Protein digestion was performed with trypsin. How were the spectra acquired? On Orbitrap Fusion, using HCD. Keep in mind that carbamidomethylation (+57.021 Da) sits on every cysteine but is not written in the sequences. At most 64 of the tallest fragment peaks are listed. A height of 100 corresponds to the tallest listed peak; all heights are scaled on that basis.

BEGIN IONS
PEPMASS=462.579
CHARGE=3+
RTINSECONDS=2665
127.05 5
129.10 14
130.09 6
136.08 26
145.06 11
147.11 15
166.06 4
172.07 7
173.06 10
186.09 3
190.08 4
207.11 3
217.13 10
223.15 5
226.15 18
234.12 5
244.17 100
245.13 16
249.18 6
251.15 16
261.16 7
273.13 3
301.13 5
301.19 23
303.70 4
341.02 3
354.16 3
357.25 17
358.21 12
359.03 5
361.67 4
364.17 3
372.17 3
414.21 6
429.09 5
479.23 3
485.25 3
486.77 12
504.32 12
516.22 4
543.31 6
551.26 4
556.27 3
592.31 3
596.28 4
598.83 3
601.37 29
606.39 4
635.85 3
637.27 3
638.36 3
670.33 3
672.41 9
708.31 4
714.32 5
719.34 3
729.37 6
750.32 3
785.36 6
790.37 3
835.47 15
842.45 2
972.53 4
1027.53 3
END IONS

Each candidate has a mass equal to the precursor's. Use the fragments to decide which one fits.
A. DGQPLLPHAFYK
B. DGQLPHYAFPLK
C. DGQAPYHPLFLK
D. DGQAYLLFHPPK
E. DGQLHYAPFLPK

Result: E, DGQLHYAPFLPK. Matches among the b and y ions: 4 for A, 8 for B, 4 for C, 5 for D and 16 for E.

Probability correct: 99%
Marked peaks: {"y1-18": 129.10, "y1-17": 130.09, "imm Y": 136.08, "a2": 145.06, "y1": 147.11, "b2": 173.06, "internal GQ": 186.09, "internal PF-28": 217.13, "internal LH-28": 223.15, "y2-18": 226.15, "y2": 244.17, "internal PF": 245.13, "internal LH": 251.15, "internal FL": 261.16, "internal HY-28": 273.13, "internal HY": 301.13, "y5^2": 301.19, "y3": 357.25, "internal PFL": 358.21, "internal HYA": 372.17, "internal LHY": 414.21, "internal YAPF": 479.23, "internal LHYA": 485.25, "y8^2": 486.77, "y4": 504.32, "y9^2": 543.31, "b5": 551.26, "y10-17^2": 598.83, "y5": 601.37, "y11^2": 635.85, "y6": 672.41, "b6": 714.32, "b7": 785.36, "y7": 835.47, "y8": 972.53}